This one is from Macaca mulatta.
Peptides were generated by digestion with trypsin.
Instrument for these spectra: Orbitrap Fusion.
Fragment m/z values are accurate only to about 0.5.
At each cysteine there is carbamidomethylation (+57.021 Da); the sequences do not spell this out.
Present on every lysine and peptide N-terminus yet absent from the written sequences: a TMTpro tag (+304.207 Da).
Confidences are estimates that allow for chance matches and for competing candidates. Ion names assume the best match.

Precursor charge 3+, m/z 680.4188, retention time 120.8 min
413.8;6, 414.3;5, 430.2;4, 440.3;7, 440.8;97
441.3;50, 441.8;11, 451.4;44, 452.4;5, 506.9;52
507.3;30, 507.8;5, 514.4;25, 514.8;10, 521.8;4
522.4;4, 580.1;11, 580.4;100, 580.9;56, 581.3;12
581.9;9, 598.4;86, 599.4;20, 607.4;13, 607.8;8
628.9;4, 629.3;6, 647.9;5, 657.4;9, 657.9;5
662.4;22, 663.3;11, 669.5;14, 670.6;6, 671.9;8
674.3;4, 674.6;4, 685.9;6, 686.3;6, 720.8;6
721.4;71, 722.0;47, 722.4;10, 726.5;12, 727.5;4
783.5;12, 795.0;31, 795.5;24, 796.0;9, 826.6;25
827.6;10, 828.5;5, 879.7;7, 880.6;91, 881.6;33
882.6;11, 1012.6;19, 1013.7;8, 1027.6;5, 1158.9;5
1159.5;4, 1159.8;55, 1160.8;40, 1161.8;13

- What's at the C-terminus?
  Lysine, i.e. K.

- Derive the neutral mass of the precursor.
  A neutral mass of 2038.235 Da follows from (m/z − 1.00728) × 3.

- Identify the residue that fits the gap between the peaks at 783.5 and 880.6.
  The distance between the peaks is 97.1, which fits the residue mass of proline (P), 97.1.

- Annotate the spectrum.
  {"y6++": 440.8, "y1": 451.4, "y1 13C": 452.4, "b6++": 506.9, "y7++": 514.4, "b7++": 580.9, "y2": 598.4, "y2 13C": 599.4, "y8++": 607.4, "b8++": 628.9, "b9++ or y9++": 657.4, "y3": 669.5, "y3 13C": 670.6, "b10++": 685.9, "b11++": 721.4, "y4": 726.5, "y5": 783.5, "b12++": 795.0, "b5": 826.6, "b5 13C": 827.6, "y6": 880.6, "y6 13C": 881.6, "b6": 1012.6, "b6 13C": 1013.7, "y7": 1027.6, "b7": 1159.8, "b7 13C": 1160.8}

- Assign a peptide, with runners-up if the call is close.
  - LPVLVWFPGGAFK, 99%

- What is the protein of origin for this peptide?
  Carboxylic ester hydrolase (CES5A, F7AIM4), residues 166 to 178.